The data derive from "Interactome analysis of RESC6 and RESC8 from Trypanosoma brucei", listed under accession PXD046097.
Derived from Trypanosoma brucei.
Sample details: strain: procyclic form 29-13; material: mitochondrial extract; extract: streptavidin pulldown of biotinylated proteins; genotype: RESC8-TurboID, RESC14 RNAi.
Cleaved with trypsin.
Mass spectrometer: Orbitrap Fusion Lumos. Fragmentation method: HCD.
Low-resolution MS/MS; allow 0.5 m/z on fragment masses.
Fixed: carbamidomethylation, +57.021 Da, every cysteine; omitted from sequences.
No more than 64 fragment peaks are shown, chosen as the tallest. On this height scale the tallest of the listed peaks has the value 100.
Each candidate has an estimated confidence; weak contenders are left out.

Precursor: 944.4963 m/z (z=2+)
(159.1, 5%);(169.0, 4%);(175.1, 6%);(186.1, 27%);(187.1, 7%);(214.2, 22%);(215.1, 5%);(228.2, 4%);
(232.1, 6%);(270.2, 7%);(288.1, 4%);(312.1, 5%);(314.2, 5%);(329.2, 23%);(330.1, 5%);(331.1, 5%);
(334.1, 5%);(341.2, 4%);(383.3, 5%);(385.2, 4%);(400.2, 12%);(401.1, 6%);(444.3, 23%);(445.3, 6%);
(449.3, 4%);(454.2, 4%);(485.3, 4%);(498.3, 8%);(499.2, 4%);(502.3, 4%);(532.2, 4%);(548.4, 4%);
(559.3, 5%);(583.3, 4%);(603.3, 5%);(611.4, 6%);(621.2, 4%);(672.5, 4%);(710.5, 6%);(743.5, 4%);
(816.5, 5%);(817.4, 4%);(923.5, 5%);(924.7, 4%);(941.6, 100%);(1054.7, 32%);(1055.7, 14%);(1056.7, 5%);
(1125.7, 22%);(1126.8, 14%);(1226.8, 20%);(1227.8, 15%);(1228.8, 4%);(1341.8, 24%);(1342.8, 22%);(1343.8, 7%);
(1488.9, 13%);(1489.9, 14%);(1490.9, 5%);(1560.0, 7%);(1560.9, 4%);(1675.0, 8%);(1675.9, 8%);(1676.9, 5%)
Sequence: NVDAFDTALPTALDLVGR
Reliability: 99%
Monoisotopic mass: 1886.9738 Da | Precursor error: +2.3 ppm | Matched intensity: 75% | Cleavages seen: 14 of 17 | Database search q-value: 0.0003 | Protein: Uncharacterized protein (Tb11.01.8150, Q381E0) | Residues whose order the peaks leave open: N1-V2, P10-T11, L15-V16
Marked peaks: 175.1 (y1), 186.1 (a2), 214.2 (b2), 232.1 (y2), 312.1 (b3-NH3), 314.2 (y3-NH3), 329.2 (b3), 383.3 (b4-NH3), 400.2 (b4), 444.3 (y4), 445.3 (y4+i), 559.3 (y5), 672.5 (y6), 743.5 (y7), 816.5 (b8-H2O), 923.5 (y9-H2O), 941.6 (y9), 1054.7 (y10), 1055.7 (y10+i), 1125.7 (y11), 1126.8 (y11+i), 1226.8 (y12), 1227.8 (y12+i), 1341.8 (y13), 1342.8 (y13+i), 1488.9 (y14), 1489.9 (y14+i), 1560.0 (y15), 1560.9 (y15+i), 1675.0 (y16), 1675.9 (y16+i)